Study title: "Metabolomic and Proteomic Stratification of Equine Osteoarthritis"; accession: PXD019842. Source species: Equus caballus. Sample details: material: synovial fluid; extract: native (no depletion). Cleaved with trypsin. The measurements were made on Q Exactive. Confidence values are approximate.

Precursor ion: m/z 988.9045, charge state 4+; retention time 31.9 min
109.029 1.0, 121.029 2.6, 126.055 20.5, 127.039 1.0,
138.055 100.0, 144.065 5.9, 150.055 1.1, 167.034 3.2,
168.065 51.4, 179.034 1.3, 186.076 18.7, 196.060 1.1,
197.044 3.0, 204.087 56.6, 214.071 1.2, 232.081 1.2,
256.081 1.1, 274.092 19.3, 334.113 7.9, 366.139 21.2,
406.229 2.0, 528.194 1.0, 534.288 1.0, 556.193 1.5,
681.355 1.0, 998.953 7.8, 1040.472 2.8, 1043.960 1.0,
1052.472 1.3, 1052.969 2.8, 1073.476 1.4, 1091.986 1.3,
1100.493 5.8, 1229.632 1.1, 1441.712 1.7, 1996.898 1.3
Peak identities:
406.23 → y4
534.29 → y5
681.36 → y6
1229.63 → y10
1441.71 → y12
556.19 → b5
138.06 → HexNAc fragment
144.07 → HexNAc fragment
168.07 → HexNAc-2H2O
186.08 → HexNAc-H2O
204.09 → HexNAc
366.14 → HexHexNAc
528.19 → Hex2HexNAc
998.95 → Y0++
1100.49 → Y1++
1996.90 → Y0
Rank 1: NGSHC[+57.0215]PDKFC[+57.0215]LFQSATK plus an N-glycan near 1956 Da; its composition is open 90%